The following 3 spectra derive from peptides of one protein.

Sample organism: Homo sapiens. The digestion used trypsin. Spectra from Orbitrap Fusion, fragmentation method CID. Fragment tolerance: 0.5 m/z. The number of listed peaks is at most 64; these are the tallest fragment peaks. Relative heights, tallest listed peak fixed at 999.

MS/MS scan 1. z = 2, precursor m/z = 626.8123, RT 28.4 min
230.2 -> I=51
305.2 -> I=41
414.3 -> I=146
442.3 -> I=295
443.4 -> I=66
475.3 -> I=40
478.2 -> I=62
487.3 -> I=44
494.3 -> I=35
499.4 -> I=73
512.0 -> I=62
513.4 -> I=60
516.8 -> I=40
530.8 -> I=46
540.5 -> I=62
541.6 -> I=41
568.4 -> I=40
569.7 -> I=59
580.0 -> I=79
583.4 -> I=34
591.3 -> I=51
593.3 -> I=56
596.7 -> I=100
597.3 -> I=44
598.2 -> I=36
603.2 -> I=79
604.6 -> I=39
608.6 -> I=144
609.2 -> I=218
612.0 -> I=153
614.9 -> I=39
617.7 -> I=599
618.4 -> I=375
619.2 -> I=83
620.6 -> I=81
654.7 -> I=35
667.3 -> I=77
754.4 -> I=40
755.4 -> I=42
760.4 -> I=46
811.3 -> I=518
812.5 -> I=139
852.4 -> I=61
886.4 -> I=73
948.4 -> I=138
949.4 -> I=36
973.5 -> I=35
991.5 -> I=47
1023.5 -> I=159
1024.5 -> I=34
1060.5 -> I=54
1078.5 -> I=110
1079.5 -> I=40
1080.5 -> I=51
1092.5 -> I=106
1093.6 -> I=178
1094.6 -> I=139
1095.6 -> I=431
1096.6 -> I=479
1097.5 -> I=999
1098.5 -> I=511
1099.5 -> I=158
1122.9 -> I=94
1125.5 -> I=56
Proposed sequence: (tmtpro)-HGSSSGSSSR
How sure: 99%
Next best: -
Fragment assignments:
* 667.3 = y7
* 754.4 = y8
* 811.3 = y9
* 442.3 = b1
* 499.4 = b2
* 760.4 = b5
* 991.5 = b8
* 1078.5 = b9
* 475.3 = y5-18
* 568.4 = b3-18
* 886.4 = b7-18
* 973.5 = b8-18
* 1060.5 = b9-18
* 414.3 = a1
* 617.7 = p-18^2
* 443.4 = b1+i
* 812.5 = y9+i
* 1079.5 = b9+i

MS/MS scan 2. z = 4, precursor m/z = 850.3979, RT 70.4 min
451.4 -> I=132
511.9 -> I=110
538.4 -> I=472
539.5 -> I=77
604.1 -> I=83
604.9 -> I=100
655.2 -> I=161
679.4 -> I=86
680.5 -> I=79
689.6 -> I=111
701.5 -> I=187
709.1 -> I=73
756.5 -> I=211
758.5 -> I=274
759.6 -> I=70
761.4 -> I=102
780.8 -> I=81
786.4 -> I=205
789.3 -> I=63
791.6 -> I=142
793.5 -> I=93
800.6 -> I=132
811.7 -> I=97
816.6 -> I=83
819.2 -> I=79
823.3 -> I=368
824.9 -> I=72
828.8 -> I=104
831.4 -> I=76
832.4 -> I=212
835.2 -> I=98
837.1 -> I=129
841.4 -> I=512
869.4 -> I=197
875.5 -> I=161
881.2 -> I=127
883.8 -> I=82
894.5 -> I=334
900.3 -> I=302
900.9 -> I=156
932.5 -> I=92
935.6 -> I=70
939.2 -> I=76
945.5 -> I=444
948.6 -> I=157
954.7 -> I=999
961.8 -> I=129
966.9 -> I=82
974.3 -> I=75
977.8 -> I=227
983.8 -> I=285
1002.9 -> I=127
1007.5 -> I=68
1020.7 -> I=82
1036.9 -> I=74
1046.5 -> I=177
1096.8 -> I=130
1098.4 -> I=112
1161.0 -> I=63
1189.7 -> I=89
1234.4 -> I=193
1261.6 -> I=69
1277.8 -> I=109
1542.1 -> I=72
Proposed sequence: (tmtpro)-GHYESGSGQTSGFGQHESGSGQSSGYSK(tmtpro)
How sure: 99%
Next best: -
Fragment assignments:
* 451.4 = y1
* 538.4 = y2
* 701.5 = y3
* 758.5 = y4
* 932.5 = y6
* 974.3 = y16^2
* 1002.9 = y17^2
* 1046.5 = y18^2
* 1096.8 = y19^2
* 841.4 = y23^3
* 935.6 = b6
* 511.9 = b7^2
* 655.2 = b10^2
* 800.6 = b13^2
* 828.8 = b14^2
* 1098.4 = b19^2
* 1234.4 = b22^2
* 823.3 = b22^3
* 1277.8 = b23^2
* 881.2 = b24^3
* 954.7 = b26^3
* 983.8 = b27^3
* 791.6 = b4 or b13-18^2
* 900.3 = b25^3 or y15^2
* 539.5 = y2+i
* 759.6 = y4+i

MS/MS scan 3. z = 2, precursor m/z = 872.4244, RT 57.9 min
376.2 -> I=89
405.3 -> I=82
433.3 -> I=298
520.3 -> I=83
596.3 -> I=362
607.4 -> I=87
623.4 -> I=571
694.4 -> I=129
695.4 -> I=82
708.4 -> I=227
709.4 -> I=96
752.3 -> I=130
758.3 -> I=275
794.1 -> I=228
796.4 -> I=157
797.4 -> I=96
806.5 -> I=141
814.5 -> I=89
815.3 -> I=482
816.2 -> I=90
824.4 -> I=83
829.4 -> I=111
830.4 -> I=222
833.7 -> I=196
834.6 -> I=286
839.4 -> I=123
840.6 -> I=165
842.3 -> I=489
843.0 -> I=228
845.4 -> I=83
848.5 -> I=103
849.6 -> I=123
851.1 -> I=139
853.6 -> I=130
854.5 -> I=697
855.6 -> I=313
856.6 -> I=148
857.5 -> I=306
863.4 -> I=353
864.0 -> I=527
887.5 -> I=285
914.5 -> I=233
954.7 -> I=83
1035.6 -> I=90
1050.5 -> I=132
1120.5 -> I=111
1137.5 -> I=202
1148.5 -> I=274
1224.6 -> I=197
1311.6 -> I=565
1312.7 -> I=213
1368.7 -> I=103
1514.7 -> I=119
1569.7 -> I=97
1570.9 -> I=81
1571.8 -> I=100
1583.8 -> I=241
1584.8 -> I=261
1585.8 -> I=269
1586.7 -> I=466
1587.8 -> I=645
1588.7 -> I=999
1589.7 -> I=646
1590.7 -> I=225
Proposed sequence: (tmtpro)-QSSSYGPHGYGSGR
How sure: 99%
Next best: -
Fragment assignments:
* 376.2 = y4
* 596.3 = y6
* 830.4 = y8
* 887.5 = y9
* 1050.5 = y10
* 1137.5 = y11
* 1224.6 = y12
* 1311.6 = y13
* 433.3 = b1
* 520.3 = b2
* 607.4 = b3
* 694.4 = b4
* 857.5 = b5
* 914.5 = b6
* 1148.5 = b8
* 1368.7 = b10
* 1569.7 = b13
* 1120.5 = y11-17
* 839.4 = b5-18
* 405.3 = a1
* 829.4 = a5
* 863.4 = p-18^2
* 1312.7 = y13+i

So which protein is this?
Hornerin (HRNR, Q86YZ3).